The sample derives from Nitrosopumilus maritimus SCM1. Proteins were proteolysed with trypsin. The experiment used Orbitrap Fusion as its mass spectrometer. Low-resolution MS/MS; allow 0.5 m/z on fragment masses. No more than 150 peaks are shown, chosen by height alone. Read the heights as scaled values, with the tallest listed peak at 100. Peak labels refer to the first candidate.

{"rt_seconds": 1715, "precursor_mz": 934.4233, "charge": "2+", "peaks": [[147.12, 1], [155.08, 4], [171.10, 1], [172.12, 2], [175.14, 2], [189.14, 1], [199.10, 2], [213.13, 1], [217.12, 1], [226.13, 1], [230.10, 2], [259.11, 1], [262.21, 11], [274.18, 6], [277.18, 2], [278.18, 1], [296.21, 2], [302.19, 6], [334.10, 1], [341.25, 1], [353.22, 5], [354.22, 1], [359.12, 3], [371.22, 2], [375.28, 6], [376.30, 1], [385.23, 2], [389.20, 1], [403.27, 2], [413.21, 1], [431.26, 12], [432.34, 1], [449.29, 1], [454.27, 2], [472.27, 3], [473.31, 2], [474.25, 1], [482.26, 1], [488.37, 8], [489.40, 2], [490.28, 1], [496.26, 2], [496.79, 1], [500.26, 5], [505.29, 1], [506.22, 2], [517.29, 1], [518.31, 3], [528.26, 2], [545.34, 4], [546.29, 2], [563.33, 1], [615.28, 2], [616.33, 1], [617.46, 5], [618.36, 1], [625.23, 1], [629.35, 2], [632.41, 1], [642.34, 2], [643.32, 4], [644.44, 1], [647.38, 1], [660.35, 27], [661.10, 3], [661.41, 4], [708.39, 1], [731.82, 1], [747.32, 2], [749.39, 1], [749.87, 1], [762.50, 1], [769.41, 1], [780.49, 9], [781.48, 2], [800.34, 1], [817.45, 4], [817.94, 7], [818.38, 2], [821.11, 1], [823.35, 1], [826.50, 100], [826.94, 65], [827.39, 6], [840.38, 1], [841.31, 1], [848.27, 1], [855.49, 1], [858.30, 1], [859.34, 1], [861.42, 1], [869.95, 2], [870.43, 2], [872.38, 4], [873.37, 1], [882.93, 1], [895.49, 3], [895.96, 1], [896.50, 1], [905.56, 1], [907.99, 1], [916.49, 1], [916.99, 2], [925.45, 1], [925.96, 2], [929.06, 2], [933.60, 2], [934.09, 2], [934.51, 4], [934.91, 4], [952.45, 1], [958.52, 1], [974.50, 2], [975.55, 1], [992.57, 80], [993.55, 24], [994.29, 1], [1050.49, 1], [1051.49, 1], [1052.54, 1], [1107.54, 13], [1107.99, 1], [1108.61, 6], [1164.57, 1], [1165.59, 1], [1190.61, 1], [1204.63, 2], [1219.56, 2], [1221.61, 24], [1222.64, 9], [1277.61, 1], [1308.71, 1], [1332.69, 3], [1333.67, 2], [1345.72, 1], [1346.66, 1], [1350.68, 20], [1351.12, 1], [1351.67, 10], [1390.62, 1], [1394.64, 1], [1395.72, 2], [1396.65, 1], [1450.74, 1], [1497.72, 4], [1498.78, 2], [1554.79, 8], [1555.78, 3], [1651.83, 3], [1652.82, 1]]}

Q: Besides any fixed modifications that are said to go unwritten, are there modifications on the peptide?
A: No, there is none to report.

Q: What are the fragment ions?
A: 262.21 y2 +SR, 375.28 y3 +I, 488.37 y4 +L, 617.46 y5 +E, 780.49 y6 +Y, 895.49 y7 +D, 992.57 y8 +P, 1107.54 y9 +D, 1221.61 y10 +N, 1350.68 y11 +E, 1497.72 y12 +F, 1554.79 y13 +G, 1651.83 y14 +P, 826.50 y14(2+), 869.95 y15(2+) +S, 518.31 b5, 545.34 y9-H2O(2+), 1332.69 y11-H2O, 817.45 y14-H2O(2+), 353.22 b4-H2O, 500.26 b5-H2O, 629.35 b6-H2O, 354.22 b4-H2O M+1, 376.30 y3 M+1, 489.40 y4 M+1, 618.36 y5 M+1, 781.48 y6 M+1, 993.55 y8 M+1, 1222.64 y10 M+1, 1498.78 y12 M+1, 1555.78 y13 M+1, 1652.82 y14 M+1

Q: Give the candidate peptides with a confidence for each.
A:
* ESPGFENDPDYELISR	secure

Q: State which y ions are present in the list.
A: y2, y3, y4, y5, y6, y7, y8, y9, y10, y11, y12, y13, y14 and y15.